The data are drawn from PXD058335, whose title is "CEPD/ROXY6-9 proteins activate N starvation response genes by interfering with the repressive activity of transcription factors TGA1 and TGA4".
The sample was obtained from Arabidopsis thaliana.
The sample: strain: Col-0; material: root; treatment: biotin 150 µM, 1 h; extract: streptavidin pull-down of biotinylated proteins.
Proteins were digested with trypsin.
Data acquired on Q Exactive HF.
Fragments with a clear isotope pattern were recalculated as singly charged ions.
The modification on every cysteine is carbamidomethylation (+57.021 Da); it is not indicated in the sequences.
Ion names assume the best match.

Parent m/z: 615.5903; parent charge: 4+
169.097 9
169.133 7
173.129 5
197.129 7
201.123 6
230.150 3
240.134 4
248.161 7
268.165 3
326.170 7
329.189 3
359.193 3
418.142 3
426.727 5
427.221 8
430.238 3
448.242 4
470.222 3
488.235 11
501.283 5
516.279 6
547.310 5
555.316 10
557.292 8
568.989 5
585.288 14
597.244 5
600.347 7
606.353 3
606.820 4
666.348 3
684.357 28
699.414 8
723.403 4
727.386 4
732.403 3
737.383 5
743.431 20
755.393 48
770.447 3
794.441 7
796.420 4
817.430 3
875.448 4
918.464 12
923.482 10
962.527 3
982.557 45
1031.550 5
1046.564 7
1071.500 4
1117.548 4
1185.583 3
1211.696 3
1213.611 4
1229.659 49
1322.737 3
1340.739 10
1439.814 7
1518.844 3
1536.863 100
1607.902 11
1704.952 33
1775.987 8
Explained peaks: y2 +TK = 248.161, y4 +AE = 448.242, y5 +V = 547.310, y7 +PV = 743.431, y10 +PAA = 982.557, y12 +TK = 1211.696, y12²⁺ = 606.353, y13 +E = 1340.739, y14 +V = 1439.814, y15 +P = 1536.863, y16 +A = 1607.902, y17 +P = 1704.952, y17³⁺ = 568.989, y18 +A = 1775.987, b4 = 488.235, b5 +P = 585.288, b6 +V = 684.357, b7 +A = 755.393, b8²⁺ +P = 426.727, b9 +A = 923.482, y13-H2O = 1322.737, y15-H2O = 1518.844, b2-H2O = 240.134, b4-H2O = 470.222, b6-H2O = 666.348, b7-H2O = 737.383, a2 = 230.150, a3 = 359.193, a5 = 557.292, internal AP = 169.097, internal PV-CO = 169.133, internal PV = 197.129, internal PVA = 268.165, internal PVE = 326.170, internal ETPV = 427.221, internal PVETK = 555.316
Top candidate: KEETPVAPAPVETKPAAPVVAETK (confidence 99%)
Modified residues: none
Elemental formula: C110H183N27O36
Calculated mass: 2458.3319 Da
Mass error: +0.1 ppm
Matched intensity: 72%
Backbone bonds with an ion: 14 of 23
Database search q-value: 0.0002
Residues whose order the peaks leave open: K1-T4, T13-K14, P15-A17, P18-V19, A21-E22, T23-K24